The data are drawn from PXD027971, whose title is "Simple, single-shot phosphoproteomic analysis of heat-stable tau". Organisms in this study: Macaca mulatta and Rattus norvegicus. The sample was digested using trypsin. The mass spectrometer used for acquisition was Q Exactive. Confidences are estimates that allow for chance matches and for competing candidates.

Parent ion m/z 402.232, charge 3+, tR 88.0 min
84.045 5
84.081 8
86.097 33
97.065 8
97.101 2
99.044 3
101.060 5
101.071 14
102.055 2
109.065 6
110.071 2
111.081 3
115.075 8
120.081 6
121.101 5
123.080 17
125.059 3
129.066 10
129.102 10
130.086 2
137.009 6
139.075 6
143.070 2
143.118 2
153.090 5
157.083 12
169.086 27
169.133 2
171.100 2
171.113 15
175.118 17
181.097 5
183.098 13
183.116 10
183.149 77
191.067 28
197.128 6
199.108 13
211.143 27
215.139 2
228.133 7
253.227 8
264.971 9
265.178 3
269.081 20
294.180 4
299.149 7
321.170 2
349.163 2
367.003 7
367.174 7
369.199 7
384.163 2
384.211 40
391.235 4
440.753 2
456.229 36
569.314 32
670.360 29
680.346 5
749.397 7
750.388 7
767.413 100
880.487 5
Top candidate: GAVPLPTISGHR [secure]
Formula: C53H89N17O15; Intensity explained: 63%; Cleavages seen: 9 of 11; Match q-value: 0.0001; Precursor neutral mass: 1203.674 Da
Identified fragments:
86.097 → L/I immonium
101.071 → a2
110.071 → H immonium
129.066 → b2
143.118 → int. AV-28
169.133 → int. VP-28
171.113 → int. AV
175.118 → y1
181.097 → int. PT-18
183.149 → int. PL-28
197.128 → int. VP
199.108 → int. PT
211.143 → int. PL
215.139 → int. TI
228.133 → b3
369.199 → y3
384.211 → y7(2+)
440.753 → y8(2+)
456.229 → y4
569.314 → y5
670.360 → y6
749.397 → y7-18
750.388 → y7-17
767.413 → y7